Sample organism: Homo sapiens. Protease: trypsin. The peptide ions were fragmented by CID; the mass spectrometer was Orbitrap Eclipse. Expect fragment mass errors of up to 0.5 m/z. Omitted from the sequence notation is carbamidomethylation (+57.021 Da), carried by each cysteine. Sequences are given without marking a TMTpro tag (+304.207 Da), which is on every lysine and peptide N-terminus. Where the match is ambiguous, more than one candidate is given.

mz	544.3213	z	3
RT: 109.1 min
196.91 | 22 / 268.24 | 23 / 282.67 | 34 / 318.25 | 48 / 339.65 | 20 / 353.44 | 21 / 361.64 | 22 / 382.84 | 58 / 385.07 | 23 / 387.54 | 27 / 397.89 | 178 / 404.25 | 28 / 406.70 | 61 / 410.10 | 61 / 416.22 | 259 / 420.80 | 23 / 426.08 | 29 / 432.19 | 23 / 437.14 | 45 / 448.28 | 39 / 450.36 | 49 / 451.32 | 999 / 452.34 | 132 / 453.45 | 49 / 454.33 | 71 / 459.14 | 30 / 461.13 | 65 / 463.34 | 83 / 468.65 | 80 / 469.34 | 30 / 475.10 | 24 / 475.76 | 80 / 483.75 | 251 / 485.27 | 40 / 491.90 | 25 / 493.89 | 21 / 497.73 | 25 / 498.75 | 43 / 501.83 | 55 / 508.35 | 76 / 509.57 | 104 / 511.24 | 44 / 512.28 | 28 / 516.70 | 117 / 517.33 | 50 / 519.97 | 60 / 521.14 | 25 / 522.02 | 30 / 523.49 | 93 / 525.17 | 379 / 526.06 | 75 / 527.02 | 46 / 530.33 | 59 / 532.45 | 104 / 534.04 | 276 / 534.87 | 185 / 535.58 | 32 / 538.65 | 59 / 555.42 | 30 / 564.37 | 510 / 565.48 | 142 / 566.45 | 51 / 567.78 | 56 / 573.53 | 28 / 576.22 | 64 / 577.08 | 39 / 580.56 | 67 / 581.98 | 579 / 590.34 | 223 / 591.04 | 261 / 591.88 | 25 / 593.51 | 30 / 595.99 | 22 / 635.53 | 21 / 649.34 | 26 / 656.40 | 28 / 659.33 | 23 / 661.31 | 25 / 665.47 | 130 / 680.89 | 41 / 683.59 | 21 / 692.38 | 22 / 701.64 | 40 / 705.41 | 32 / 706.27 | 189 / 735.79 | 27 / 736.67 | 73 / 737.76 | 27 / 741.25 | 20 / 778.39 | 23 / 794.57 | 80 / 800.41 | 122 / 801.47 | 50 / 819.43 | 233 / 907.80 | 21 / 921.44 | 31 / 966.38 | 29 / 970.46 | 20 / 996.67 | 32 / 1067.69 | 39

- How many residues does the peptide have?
  9 amino acid residues.

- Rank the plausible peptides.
  CAGLLM(+15.99)TLK (almost certain)

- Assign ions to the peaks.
  397.89 [y_4-H2O^2], 406.70 [y_4^2], 451.32 [y_1], 452.34 [y_1 13C], 463.34 [y_5^2], 483.75 [b_6^2], 525.17 [b_7-H2O^2], 564.37 [y_2], 565.48 [y_2 13C], 581.98 [b_8-H2O^2], 591.04 [b_8^2], 665.47 [y_3], 706.27 [b_4], 819.43 [b_5]

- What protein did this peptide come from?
  Argininosuccinate lyase (ASL, P04424), residues 307 to 315.

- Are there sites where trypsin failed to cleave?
  No site was missed.

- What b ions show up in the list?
  b4, b5, b6 and b8.

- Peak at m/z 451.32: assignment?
  m/z 451.32 is assigned as y_1, that is, the last residue (K), charge 1+.